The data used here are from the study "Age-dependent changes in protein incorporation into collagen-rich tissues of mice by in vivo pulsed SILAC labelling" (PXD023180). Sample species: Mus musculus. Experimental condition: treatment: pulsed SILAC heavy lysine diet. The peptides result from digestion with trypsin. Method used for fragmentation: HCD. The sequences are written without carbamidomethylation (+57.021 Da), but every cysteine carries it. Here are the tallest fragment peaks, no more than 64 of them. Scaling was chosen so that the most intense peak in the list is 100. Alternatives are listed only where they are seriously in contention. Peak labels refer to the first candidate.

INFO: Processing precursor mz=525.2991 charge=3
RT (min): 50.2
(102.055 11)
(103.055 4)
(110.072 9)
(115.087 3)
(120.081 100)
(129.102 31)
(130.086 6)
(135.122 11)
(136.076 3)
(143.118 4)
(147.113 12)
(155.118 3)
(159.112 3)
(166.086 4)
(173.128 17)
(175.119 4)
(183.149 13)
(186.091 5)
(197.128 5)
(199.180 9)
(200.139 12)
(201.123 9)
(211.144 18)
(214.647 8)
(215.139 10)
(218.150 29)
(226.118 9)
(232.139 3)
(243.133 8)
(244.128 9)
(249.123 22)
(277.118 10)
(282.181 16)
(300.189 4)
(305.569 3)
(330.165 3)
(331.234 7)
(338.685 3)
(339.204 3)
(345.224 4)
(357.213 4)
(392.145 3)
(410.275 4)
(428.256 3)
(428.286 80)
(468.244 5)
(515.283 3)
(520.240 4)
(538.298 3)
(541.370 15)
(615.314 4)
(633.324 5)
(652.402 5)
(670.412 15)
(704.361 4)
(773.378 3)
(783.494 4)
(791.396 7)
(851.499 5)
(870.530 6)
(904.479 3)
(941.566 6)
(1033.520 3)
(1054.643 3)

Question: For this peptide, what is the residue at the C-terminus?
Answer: Lysine [K].

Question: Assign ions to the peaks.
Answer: 147.11 [y1], 218.15 [y2], 331.23 [y3], 428.29 [y4], 214.65 [y4²⁺], 541.37 [y5], 670.41 [y6], 783.49 [y7], 870.53 [y8], 941.57 [y9], 1054.64 [y10], 277.12 [b2], 392.15 [b3], 520.24 [b4], 633.32 [b5], 704.36 [b6], 791.40 [b7], 904.48 [b8], 1033.52 [b9], 129.10 [y1-H2O], 130.09 [y1-NH3], 200.14 [y2-H2O], 201.12 [y2-NH3], 410.28 [y4-H2O], 652.40 [y6-H2O], 615.31 [b5-H2O], 773.38 [b7-H2O], 249.12 [a2], 183.15 [int IP-CO], 211.14 [int IP], 215.14 [int LE-CO], 243.13 [int LE], 244.13 [int DK], 282.18 [int PLA], 330.17 [int SLE], 357.21 [int DKI], 102.06 [E immonium], 120.08 [F immonium]

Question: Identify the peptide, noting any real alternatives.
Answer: FEDKIASLEIPLAK, near certain, 99%

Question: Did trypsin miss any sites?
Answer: 1, located after K4.

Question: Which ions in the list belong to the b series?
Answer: b2, b3, b4, b5, b6, b7, b8 and b9.

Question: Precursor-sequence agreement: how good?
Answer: -0.5 ppm, based on a calculated m/z of 525.2994.